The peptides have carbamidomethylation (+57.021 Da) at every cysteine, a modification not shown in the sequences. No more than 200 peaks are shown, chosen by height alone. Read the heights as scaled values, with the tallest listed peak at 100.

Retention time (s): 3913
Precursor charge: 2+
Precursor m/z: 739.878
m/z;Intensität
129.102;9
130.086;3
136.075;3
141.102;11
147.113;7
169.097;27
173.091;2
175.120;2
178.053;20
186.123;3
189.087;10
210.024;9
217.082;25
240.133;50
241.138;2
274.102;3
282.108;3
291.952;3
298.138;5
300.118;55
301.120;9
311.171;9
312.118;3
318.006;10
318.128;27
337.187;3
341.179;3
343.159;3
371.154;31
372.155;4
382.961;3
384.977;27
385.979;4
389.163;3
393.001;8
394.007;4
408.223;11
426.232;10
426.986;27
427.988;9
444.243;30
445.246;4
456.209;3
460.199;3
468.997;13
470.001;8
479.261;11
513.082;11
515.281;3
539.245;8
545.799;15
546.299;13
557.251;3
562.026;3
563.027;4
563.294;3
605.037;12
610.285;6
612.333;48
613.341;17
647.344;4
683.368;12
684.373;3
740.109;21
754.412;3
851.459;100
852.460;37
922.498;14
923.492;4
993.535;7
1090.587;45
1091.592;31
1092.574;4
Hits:
1) SETAPAAPAAPAPAEK: 99%
Modified residues: none
Calculated monoisotopic mass: 1477.7413 Da
Matched intensity: 75%
Bonds covered: 12 of 15
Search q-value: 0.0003
Neutral mass: 1477.741 Da
Annotation:
y_9 851.46
b_3-H2O 300.12
internal-APA 240.13
y_6 612.33
y_12 1090.59
y_9 13C 852.46
b_4-H2O 371.15
y_12 13C 1091.59
y_4 444.24
b_3 318.13
internal-AP 169.10
b_2 217.08
y_6 13C 613.34
y_12++ 545.80
y_10 922.50
y_12++ 13C 546.30
y_7 683.37
internal-AP-CO 141.10
internal-PAAPA 408.22
internal-PAAPAA 479.26
y_9++ 426.23
a_2 189.09
y_1-H2O 129.10
internal-APAA 311.17
b_3-H2O 13C 301.12
b_6-H2O 539.25
y_11 993.54
y_1 147.11
b_7-H2O 610.29
internal-PAE 298.14
b_4-H2O 13C 372.16
y_4 13C 445.25
y_7 13C 684.37
y_8 754.41
y_5 515.28
b_4 389.16
y_1-NH3 130.09
internal-TAPA 341.18
b_6 557.25
internal-PAAP 337.19
internal-TA 173.09
internal-APA 13C 241.14

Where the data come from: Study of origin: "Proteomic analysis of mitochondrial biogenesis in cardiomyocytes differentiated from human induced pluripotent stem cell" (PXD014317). The study covers Homo sapiens and Mus musculus. Conditions of this sample: material: heart; time: neonatal (postnatal day 1); extract: mitochondria-enriched protein extract. The sample was digested using trypsin. MS used: Q Exactive.